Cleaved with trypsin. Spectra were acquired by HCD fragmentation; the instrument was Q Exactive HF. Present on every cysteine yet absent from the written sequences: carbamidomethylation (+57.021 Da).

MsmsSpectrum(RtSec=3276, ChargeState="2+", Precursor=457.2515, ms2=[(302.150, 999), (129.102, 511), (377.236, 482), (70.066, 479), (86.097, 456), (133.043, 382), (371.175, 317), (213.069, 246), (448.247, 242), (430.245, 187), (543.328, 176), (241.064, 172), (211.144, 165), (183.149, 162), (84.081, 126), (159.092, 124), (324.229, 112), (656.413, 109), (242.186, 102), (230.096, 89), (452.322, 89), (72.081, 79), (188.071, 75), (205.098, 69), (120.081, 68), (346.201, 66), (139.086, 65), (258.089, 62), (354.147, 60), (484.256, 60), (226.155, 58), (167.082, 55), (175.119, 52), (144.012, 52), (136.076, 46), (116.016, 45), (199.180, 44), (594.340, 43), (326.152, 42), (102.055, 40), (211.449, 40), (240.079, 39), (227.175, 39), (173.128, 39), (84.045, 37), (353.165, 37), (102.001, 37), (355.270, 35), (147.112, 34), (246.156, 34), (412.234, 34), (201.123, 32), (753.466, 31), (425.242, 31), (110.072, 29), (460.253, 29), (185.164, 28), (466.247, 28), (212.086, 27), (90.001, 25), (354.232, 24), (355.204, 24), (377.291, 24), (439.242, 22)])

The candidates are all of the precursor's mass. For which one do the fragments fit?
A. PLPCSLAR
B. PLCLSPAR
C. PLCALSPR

B

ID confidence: 0.99
Fragment assignments: imm(P) = 70.066; imm(L/I) = 86.097; imm(C(cam)) = 133.043; y1 = 175.119; a2 = 183.149; b2 = 211.144; y2 = 246.156; b3-H2O = 353.165; b3 = 371.175; y4-H2O = 412.234; y4 = 430.245; parent-H2O²⁺ = 448.247; b4-H2O = 466.247; b4 = 484.256; y5 = 543.328